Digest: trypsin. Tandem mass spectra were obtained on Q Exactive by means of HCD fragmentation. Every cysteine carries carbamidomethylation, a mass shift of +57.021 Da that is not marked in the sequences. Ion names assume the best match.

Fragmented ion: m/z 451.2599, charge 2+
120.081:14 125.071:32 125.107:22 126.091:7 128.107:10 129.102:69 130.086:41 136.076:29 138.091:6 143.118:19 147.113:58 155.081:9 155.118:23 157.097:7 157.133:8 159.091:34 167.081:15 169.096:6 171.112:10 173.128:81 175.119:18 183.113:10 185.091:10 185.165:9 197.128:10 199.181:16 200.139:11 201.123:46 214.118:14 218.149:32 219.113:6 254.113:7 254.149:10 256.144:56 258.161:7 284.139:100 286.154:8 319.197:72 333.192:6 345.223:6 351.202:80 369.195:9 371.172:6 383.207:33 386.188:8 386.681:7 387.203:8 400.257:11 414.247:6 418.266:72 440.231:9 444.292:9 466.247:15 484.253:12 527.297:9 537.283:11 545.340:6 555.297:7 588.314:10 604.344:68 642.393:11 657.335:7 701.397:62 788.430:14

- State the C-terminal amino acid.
  Lysine [K].

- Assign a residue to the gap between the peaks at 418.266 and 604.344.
  The spacing of 186.078 matches tryptophan (W), whose residue mass is 186.079.

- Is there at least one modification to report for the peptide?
  No, there is none to report.

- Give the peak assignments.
  129.102 y1-H2O, 130.086 y1-NH3, 147.113 y1, 157.097 internal SP-CO, 159.091 immonium W, 167.081 internal SP-H2O, 173.128 a2, 183.113 b2-H2O, 185.091 internal SP, 200.139 y2-H2O, 201.123 b2, 218.149 y2, 256.144 internal PW-CO, 258.161 internal WV-CO, 284.139 internal PW, 286.154 internal WV, 319.197 y3, 351.202 y6^2+, 369.195 internal WVT-H2O, 371.172 internal SPW, 383.207 internal PWV, 387.203 internal WVT, 400.257 y4-H2O, 418.266 y4, 466.247 b4-H2O, 484.253 b4, 604.344 y5, 701.397 y6, 788.430 y7

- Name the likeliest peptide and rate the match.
  #1 LSPWVTAK [high]

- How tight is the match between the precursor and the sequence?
  Theory gives m/z 451.2607; the error is then -1.8 ppm.

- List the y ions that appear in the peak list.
  y1, y2, y3, y4, y5, y6 and y7.